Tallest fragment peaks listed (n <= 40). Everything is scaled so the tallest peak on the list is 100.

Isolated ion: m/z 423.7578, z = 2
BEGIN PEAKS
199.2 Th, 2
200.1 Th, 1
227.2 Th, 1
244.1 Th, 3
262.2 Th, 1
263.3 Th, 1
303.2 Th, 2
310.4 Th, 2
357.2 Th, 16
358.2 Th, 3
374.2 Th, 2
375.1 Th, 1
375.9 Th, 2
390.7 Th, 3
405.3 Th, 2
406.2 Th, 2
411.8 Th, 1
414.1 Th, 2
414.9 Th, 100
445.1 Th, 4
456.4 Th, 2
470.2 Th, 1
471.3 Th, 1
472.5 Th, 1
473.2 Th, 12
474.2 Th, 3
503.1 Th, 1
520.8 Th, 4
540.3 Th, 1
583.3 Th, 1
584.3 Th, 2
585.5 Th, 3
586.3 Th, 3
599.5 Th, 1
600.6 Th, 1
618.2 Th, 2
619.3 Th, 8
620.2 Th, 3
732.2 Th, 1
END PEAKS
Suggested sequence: QVYVLPK (prob. 98%)
Formula: C41H67N9O10 | Mass error: -0.0 ppm | Bond coverage: 4 of 6 | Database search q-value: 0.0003 | Neutral mass: 845.501 Da | Order not fixed by the main ion series: Q1-V2, P6-K7
Identified fragments: {"414.9": "prec-H2O(2+)", "357.2": "y3", "473.2": "b4-NH3", "619.3": "y5", "474.2": "b4-NH3 M+1", "586.3": "b5-NH3", "244.1": "y2", "358.2": "y3 M+1", "620.2": "y5 M+1", "456.4": "y4"}

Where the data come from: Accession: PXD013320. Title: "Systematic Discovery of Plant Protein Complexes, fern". The sample was sourced from Ceratopteris richardii. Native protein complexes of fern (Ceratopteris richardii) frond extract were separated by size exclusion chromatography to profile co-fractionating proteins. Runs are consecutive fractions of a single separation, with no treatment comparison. The sample: run type: fraction series; material: frond extract; extract: native extract, size exclusion chromatography. Proteolysis: trypsin. Acquisition instrument: Orbitrap Fusion. Fragment masses are of low resolution, good to about 0.5 m/z.